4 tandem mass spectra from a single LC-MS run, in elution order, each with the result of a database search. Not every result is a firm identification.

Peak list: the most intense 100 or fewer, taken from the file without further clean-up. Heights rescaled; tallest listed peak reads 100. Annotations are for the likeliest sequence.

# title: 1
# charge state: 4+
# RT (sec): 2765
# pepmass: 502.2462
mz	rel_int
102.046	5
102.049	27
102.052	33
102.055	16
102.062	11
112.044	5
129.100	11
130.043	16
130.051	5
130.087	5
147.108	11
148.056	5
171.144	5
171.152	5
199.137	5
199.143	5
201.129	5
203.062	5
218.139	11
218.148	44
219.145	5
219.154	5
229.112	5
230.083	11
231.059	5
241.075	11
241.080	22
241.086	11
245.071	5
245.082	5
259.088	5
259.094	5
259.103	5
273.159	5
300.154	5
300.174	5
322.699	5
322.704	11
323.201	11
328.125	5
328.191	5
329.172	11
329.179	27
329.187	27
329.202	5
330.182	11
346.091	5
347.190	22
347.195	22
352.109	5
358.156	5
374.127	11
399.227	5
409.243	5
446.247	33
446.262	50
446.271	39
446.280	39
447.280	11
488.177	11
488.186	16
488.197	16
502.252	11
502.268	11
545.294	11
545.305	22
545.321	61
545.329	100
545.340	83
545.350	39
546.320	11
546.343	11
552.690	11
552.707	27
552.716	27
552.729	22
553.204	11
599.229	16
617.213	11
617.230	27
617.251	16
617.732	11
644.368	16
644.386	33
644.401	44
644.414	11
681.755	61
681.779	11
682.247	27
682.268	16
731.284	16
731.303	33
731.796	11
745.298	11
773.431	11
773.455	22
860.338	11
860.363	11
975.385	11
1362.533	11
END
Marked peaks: 102.055 immonium E, 130.087 y1-NH3, 218.148 y2, 219.154 y2 13C, 300.154 VEA internal, 322.704 y6++, 329.172 b6-H3PO4++, 329.179 y3-H2O, 330.182 y3-H2O 13C, 347.195 y3, 399.227 VVEA internal, 446.262 y4, 545.329 y5, 644.401 y6, 681.779 b12++, 731.303 b13++, 1362.533 b12
Likeliest peptide: KAMT[Phospho]DKIANAGT[Phospho]VVVEAK, 90%
Share of listed intensity explained: 24% | Order not shown by the fragments: K1-T12, A17-K18

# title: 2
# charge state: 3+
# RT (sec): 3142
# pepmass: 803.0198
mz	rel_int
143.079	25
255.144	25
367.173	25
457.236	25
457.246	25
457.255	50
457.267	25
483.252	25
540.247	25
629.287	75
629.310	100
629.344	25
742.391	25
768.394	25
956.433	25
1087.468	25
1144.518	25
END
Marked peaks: 255.144 y2-NH3, 457.255 y5, 540.247 b7-H3PO4, 629.310 y7, 742.391 y8, 1087.468 y11
Likeliest peptide: VEGGAS[Phospho]GVAPASEAGDDDIGDGAGPR, 35%; alternatively VEGGASGVAPAS[Phospho]EAGDDDIGDGAGPR, 25%

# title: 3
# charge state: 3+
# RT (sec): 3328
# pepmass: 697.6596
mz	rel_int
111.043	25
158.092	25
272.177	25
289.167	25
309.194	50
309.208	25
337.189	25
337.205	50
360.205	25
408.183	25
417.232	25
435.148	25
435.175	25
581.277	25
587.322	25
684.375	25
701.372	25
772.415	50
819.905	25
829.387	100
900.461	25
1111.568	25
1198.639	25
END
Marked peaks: 158.092 y1-NH3, 289.167 y3, 337.189 b4-H3PO4, 360.205 y4, 417.232 y5, 435.175 b4, 581.277 b6-H3PO4, 587.322 y7, 701.372 y8, 772.415 y9, 819.905 y19-H2O++, 900.461 y11, 1111.568 y14
Likeliest peptide: AS[Phospho]PVPM[Oxidation]DVSGPGGAANGLGAGGR, 85%
Share of listed intensity explained: 48% | Order not shown by the fragments: A1-V4, P5-S9, G10-G12, G13-A14, G17-L18, G21-R23

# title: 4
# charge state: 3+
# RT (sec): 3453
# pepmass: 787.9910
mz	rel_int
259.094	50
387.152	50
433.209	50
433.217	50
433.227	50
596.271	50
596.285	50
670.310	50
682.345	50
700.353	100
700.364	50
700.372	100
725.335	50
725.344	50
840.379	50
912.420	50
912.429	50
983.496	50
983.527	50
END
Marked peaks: 433.217 y4, 596.285 y5, 682.345 b6-H2O, 700.353 b6, 725.335 y6, 912.420 b8
Likeliest peptide: RPSLMDPDAGS[Phospho]DAEDEYGNSR, 85%
Share of listed intensity explained: 33% | Order not shown by the fragments: R1-D6, P7-D8, A9-D15, G18-R21

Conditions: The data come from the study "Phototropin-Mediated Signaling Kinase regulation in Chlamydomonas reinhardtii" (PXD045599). The biological source of the sample is Chlamydomonas reinhardtii. Proteins were subjected to digestion with trypsin. The mass spectrometer used for acquisition was TripleTOF 5600.